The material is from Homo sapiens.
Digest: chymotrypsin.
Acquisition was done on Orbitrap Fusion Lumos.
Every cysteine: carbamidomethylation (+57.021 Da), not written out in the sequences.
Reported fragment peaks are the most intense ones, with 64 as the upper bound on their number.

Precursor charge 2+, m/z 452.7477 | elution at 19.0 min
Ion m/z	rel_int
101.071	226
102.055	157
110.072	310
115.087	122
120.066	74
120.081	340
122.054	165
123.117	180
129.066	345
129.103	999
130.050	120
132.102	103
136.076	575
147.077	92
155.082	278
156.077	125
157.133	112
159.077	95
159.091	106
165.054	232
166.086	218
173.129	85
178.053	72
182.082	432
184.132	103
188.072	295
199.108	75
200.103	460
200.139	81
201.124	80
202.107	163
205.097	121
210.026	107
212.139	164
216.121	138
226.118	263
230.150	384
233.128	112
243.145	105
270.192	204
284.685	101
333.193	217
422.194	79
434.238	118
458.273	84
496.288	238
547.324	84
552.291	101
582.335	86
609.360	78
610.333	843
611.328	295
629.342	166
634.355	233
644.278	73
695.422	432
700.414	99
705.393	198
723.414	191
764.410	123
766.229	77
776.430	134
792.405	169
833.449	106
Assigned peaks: y1 at 205.097 | y2 at 333.193 | y3 at 434.238 | y4 at 547.324 | y5 at 634.355 | y6 at 705.393 | y7 at 776.430 | y8 at 833.449 | b2 at 129.066 | b3 at 200.103 | a2 at 101.071 | Imm-W at 159.091
Interpretation: AGAASLTKW
P(correct): 99%
Close rivals: -
Intensity explained: 18%; Precursor neutral mass: 903.481 Da; Peptide ends: one end was not made by the enzyme; Stretches of unproven order: none